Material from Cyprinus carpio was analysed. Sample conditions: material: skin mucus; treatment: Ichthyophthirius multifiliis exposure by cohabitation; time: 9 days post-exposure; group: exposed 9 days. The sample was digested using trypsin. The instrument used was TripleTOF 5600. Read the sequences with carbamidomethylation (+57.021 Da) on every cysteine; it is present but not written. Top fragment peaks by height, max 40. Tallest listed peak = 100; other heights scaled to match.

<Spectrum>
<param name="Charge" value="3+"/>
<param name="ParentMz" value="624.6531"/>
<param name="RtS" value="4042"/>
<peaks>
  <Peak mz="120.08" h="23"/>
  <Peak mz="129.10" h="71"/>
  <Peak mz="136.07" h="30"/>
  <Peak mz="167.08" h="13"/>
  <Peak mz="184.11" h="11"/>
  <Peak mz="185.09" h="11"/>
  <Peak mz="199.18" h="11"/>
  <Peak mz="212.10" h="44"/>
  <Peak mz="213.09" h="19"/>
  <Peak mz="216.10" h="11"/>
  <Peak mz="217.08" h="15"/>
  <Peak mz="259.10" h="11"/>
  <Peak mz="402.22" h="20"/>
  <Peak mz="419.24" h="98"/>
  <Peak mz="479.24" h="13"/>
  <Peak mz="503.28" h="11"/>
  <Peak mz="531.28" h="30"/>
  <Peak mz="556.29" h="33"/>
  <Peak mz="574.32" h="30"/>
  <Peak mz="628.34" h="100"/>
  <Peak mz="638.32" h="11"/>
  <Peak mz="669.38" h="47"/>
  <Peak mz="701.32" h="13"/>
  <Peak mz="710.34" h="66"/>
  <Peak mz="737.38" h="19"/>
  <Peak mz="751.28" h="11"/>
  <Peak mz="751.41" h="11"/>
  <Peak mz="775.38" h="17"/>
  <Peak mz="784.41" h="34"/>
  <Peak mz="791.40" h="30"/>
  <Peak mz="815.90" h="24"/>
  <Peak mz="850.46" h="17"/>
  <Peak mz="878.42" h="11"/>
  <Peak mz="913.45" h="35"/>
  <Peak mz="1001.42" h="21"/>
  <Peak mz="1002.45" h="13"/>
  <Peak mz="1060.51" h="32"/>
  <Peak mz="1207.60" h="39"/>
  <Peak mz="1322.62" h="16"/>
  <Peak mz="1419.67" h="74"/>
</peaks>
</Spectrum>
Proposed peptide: KIPNPDFFEDLHPFR
Probability correct: 0.99
Theoretical neutral mass: 1870.9366 Da; Residues the ladder does not order: K1-I2, P3-N4, P13-R15
Interpreted peaks: {"120.08": "immonium F", "184.11": "int. PN-CO", "185.09": "int. PD-CO", "212.10": "int. PN", "213.09": "int. PD", "402.22": "y3-NH3+", "419.24": "y3+", "556.29": "y4+", "669.38": "y5+", "710.34": "y11++", "784.41": "y6+", "815.90": "y13++", "913.45": "y7+", "1060.51": "y8+", "1207.60": "y9+", "1322.62": "y10+", "1419.67": "y11+"}